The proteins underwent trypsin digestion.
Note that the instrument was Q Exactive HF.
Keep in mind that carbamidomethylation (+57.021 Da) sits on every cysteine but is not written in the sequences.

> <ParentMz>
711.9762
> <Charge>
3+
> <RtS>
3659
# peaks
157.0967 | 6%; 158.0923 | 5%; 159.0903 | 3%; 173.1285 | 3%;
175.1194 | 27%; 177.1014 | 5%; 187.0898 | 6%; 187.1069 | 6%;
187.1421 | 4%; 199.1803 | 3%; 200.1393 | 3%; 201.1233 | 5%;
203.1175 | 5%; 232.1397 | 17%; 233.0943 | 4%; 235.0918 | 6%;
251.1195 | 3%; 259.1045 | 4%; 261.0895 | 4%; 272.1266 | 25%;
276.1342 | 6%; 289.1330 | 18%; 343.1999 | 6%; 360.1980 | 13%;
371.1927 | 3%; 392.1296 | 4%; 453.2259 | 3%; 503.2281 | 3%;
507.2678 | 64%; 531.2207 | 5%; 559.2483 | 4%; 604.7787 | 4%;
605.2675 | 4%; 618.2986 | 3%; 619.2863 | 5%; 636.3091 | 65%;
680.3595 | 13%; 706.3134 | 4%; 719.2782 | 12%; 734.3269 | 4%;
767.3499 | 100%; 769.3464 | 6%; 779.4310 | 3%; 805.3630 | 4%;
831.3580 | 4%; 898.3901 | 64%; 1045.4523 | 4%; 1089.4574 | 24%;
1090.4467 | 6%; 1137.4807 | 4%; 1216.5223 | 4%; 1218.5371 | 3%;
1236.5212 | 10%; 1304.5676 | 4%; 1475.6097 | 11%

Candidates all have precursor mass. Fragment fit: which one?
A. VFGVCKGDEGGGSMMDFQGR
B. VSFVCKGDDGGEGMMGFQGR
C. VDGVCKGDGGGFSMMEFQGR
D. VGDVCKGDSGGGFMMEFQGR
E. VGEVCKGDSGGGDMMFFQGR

D, peptide VGDVCKGDSGGGFMMEFQGR. Series b and y, matched ions: 4 for A, 5 for B, 13 for C, 17 for D and 5 for E.

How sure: 99%
What each peak is: b2 at 157.0967 | y1-NH3 at 158.0923 | y1 at 175.1194 | y2 at 232.1397 | int ME-CO at 233.0943 | int SGGG at 259.1045 | int ME at 261.0895 | b3 at 272.1266 | int FQ at 276.1342 | int CK at 289.1330 | a4 at 343.1999 | y3 at 360.1980 | b4 at 371.1927 | int MME at 392.1296 | a5 at 503.2281 | y4 at 507.2678 | b5 at 531.2207 | y5-H2O at 618.2986 | y5-NH3 at 619.2863 | y5 at 636.3091 | y6 at 767.3499 | b8 at 831.3580 | y7 at 898.3901 | y8 at 1045.4523 | b12 at 1089.4574 | y11 at 1216.5223 | b13 at 1236.5212 | y14 at 1475.6097